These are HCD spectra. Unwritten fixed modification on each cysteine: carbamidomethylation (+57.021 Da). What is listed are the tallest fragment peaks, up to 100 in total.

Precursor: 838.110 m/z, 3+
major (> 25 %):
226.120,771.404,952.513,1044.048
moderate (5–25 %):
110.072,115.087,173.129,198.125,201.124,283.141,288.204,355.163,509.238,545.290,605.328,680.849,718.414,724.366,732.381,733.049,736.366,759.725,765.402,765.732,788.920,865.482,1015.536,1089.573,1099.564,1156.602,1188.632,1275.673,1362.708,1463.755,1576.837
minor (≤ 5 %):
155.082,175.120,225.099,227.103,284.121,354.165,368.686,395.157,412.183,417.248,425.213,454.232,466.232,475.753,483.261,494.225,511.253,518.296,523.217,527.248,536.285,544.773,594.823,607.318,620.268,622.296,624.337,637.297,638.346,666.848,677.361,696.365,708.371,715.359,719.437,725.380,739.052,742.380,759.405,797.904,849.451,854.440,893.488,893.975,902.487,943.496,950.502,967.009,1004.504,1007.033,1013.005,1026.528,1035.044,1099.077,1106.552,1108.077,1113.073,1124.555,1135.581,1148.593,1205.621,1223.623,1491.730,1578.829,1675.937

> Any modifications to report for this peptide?
No.

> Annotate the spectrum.
y1 +R at 175.120; y2 +L at 288.204; y3 +E at 417.248; y4 +T at 518.296; y5 +S at 605.328; y6 +L at 718.414; y7 +F at 865.482; y8 +S at 952.513; y9 +H at 1089.573; y9(2+) at 545.290; y10 +V at 1188.632; y10(2+) at 594.823; y11 +S at 1275.673; y11(2+) at 638.346; y12 +S at 1362.708; y13 +T at 1463.755; y13(2+) at 732.381; y14 +L at 1576.837; y14(2+) at 788.920; y16(2+) +QV at 902.487; y17(2+) +E at 967.009; y18(2+) +P at 1015.536; y19(2+) +G at 1044.048; y20(2+) +Q at 1108.077; y20(3+) at 739.052; y21(2+) +P at 1156.602; y21(3+) at 771.404; b2 +SL at 201.124; b5 +PQG at 483.261; y9-H2O(2+) at 536.285; y16-H2O(2+) at 893.488; y16-NH3(2+) at 893.975; y19-H2O(2+) at 1035.044; y20-H2O(2+) at 1099.077; y20-NH3(2+) at 1099.564; b5-NH3 at 466.232; a2 at 173.129; int(GP) at 155.082; int(PQ-CO) at 198.125; int(HS) at 225.099; int(PQ) at 226.120; int(PE) at 227.103; int(PQG) at 283.141; int(PEQ) at 355.163; int(QGPE) at 412.183; int(PEQV) at 454.232; int(PQGPE) at 509.238; int(PQGPEQ) at 637.297; imm H at 110.072

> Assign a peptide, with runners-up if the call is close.
* SLPQGPEQVLTSSVHSFLSTELR 99%